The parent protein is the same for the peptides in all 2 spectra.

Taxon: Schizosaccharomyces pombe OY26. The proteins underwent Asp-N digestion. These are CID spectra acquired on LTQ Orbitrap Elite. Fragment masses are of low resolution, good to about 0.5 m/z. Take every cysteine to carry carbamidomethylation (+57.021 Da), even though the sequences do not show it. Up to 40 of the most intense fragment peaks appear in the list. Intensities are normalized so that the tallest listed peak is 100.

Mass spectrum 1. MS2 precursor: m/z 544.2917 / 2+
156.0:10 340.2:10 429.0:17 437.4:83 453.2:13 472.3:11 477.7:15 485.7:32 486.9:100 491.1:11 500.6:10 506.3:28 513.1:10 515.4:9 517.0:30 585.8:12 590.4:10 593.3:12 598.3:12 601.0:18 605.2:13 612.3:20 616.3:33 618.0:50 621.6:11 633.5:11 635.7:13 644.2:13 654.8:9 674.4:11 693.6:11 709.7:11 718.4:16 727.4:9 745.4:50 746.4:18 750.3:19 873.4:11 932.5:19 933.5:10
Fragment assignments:
mz,ion
486.9,y(8) 2+
437.4,y(7) 2+
745.4,y(6)
616.3,y(5)
932.5,b(8)
746.4,y(6) M+1
453.2,y(4)
598.3,y(5)-H2O
873.4,y(7)
472.3,b(4)
156.0,y(1)
933.5,b(8) M+1
340.2,y(3)
727.4,y(6)-H2O
Top candidate: DVKEYLAIH (99%)

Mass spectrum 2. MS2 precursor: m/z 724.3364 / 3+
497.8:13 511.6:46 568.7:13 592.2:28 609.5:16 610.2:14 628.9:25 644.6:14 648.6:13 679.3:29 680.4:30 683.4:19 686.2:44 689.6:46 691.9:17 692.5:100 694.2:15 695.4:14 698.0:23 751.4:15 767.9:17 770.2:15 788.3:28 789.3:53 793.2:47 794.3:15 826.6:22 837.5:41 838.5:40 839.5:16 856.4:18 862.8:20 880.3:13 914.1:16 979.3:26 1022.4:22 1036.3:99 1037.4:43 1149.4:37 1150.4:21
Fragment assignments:
mz,ion
692.5,y(12) 2+
1036.3,y(9)
793.2,y(7)
511.6,b(9) 2+
689.6,b(18) 3+ or b(12) 2+
686.2,y(18) 3+
1037.4,y(9) M+1
1149.4,y(10)
679.3,y(6)
788.3,b(7)
592.2,y(5)
979.3,y(8)
1022.4,b(9)
1150.4,y(10) M+1
856.4,y(15) 2+
914.1,y(16) 2+
794.3,y(7) M+1
770.2,b(7)-H2O
568.7,b(10) 2+
Top candidate: DNDDKTVPHIGWNSCAVRS (99%)

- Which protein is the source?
  Imidazole glycerol phosphate synthase hisHF (his4, O94303).

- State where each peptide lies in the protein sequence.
  DNDDKTVPHIGWNSCAVRS (110-128), DVKEYLAIH (527-535).

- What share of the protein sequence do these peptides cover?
  Of the 541 residues in the protein, the peptides cover 28, or 5%.